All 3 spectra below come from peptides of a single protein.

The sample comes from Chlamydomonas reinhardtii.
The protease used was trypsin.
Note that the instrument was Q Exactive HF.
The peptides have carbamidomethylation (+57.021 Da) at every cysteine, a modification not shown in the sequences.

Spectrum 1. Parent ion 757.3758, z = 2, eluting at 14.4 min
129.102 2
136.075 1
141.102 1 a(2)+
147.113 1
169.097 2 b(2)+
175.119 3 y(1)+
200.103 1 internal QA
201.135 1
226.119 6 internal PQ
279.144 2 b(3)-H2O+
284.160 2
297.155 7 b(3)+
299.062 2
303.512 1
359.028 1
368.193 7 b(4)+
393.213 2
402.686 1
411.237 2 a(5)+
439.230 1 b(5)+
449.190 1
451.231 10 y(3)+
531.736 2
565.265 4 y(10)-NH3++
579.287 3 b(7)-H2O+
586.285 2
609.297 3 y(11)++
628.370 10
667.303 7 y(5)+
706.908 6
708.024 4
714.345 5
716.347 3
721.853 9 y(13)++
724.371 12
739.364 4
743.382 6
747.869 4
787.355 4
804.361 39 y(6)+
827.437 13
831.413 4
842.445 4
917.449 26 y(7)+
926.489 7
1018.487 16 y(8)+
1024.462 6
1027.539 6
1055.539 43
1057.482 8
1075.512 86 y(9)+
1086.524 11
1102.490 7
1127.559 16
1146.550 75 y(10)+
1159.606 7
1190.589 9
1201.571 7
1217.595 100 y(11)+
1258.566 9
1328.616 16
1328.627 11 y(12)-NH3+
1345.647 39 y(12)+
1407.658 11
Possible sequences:
#1 APQAAGTIHTDFER - 99%

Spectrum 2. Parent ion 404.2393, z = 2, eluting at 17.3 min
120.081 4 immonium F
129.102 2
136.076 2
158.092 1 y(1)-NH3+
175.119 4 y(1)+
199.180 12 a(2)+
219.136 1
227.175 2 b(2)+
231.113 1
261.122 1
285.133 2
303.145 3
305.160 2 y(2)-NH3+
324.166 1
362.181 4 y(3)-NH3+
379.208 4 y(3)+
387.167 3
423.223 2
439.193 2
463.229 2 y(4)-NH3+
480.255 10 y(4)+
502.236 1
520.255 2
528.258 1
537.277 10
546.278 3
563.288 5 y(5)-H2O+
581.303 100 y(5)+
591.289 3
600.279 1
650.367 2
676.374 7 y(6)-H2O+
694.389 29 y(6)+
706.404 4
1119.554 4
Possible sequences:
#1 IITTGFR - 99%

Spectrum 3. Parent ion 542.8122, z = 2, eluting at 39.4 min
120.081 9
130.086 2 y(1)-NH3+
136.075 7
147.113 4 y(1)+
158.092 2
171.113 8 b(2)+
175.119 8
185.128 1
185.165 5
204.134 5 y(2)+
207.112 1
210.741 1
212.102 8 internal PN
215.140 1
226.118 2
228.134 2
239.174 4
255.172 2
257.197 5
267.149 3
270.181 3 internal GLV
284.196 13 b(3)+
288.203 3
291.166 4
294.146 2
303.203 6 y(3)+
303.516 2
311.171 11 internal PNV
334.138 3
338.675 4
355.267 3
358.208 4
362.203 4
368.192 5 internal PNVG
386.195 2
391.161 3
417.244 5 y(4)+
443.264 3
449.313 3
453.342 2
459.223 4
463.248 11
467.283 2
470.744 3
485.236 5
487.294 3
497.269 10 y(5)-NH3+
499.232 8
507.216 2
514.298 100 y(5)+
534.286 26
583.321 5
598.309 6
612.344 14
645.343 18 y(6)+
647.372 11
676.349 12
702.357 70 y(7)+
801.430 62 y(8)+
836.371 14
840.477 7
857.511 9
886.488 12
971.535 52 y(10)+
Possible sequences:
#1 IGLVGMPNVGK - 99%

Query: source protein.
Obg-like ATPase 1 (CHLRE_02g104900v5, A8I495).

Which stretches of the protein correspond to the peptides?
IGLVGMPNVGK (24-34), IITTGFR (291-297), APQAAGTIHTDFER (323-336).

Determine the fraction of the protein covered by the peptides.
32 of 391 amino acid residues (8%).